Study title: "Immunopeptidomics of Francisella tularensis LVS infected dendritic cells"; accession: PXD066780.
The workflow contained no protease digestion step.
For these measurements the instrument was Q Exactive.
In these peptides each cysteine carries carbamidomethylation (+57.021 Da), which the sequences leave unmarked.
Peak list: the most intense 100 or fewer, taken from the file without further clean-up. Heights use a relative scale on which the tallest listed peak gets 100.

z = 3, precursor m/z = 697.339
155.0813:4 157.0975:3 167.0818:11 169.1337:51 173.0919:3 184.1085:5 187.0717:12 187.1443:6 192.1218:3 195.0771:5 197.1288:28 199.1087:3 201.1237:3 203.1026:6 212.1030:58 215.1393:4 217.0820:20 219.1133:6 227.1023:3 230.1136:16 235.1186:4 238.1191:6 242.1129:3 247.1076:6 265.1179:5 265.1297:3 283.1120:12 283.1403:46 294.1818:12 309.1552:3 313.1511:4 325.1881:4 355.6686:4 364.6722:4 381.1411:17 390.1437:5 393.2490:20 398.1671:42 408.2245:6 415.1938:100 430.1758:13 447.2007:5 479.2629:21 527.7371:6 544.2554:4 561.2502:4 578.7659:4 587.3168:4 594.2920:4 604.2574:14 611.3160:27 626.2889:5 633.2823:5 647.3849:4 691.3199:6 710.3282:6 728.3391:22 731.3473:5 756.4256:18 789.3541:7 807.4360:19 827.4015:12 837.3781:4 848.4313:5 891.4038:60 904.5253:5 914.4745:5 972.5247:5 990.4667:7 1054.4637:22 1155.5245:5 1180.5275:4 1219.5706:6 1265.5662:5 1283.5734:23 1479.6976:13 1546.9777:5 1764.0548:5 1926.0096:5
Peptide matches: {"KGM(ox)NPPSYYTQPVPVPNAN": "99%"}
Modified residues: oxidation on M3
Chemical formula: C93H140N24O29S
Share of listed intensity explained: 76%
Bonds covered: 10 of 18
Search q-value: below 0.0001
Source protein: Lipopolysaccharide-induced tumor necrosis factor-alpha factor homolog (Litaf, Q9JLJ0)
Organism: Mus musculus
Measured neutral mass: 2088.995 Da
Residues the ladder does not order: K1-M3, P6-S7, P12-V13, P14-V15, P16-N19
Labelled peaks: 167.0818 -> b3^2+ | 169.1337 -> internal-PV-CO | 184.1085 -> internal-NP-CO | 187.0717 -> y2-NH3 | 197.1288 -> internal-PV | 212.1030 -> internal-NP | 230.1136 -> internal-TQ | 247.1076 -> internal-YT-H2O | 265.1179 -> internal-YT | 283.1403 -> internal-PNA | 294.1818 -> internal-PVP | 309.1552 -> internal-NPP | 325.1881 -> internal-QPV | 355.6686 -> b7-H2O^2+ | 364.6722 -> b7^2+ | 393.2490 -> internal-PVPV | 398.1671 -> y4-NH3 | 408.2245 -> internal-PVPN | 415.1938 -> y4 | 430.1758 -> b4-NH3 | 447.2007 -> b4 | 479.2629 -> internal-PVPNA | 527.7371 -> b9^2+ | 544.2554 -> b5 | 594.2920 -> y6-NH3 | 611.3160 -> y6 | 633.2823 -> b11-H2O^2+ | 710.3282 -> b7-H2O | 728.3391 -> b7 | 731.3473 -> b13-H2O^2+ | 807.4360 -> y8 | 827.4015 -> b8-CH4SO | 891.4038 -> b8 | 990.4667 -> b9-CH4SO | 1054.4637 -> b9 | 1155.5245 -> b10 | 1219.5706 -> b11-CH4SO | 1265.5662 -> b11-H2O | 1283.5734 -> b11 | 1479.6976 -> b13